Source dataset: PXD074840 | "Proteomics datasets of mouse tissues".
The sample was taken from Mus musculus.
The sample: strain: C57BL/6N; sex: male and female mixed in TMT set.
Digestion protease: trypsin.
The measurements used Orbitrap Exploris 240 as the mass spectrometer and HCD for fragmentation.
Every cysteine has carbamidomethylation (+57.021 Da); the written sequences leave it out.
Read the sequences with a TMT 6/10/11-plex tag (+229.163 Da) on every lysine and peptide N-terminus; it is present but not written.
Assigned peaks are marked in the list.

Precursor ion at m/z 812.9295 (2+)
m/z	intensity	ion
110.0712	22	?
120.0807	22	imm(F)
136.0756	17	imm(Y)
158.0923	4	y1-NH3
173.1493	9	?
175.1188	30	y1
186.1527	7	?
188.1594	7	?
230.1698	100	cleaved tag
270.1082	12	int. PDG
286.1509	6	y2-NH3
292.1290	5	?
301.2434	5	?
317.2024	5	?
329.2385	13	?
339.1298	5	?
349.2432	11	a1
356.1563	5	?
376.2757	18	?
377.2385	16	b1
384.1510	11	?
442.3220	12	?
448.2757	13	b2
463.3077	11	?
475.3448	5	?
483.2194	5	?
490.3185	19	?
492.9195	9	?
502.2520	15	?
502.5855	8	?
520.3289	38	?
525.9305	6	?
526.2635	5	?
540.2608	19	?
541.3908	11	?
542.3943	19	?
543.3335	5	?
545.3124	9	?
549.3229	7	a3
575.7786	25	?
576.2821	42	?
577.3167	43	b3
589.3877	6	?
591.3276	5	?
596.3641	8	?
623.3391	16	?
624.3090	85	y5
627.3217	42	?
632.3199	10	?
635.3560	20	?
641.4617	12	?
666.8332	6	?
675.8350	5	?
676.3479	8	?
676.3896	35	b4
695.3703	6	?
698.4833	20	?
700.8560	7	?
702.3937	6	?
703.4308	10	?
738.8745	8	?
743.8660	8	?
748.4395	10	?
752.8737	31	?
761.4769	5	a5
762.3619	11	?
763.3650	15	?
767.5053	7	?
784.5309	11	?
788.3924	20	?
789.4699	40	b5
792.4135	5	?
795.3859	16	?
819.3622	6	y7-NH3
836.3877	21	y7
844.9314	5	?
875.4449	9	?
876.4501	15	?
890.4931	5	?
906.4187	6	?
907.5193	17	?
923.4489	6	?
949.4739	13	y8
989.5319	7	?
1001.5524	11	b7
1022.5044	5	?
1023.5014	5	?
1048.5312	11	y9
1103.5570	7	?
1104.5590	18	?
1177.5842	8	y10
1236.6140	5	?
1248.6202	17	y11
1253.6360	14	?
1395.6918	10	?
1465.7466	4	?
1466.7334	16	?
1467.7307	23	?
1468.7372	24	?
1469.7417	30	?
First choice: FAEVLPDGTYQR
Estimated confidence: 0.99
Chemical formula: C71[13C]4H114N17[15N]O22
Calculated mass: 1623.8460 Da
Intensity explained: 36%
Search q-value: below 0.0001
From protein: Peroxisomal acyl-coenzyme A oxidase 2 (Acox2, Q9QXD1)
Protein's organism: Mus musculus
Order taken from the database: P6-D7, G8-Q11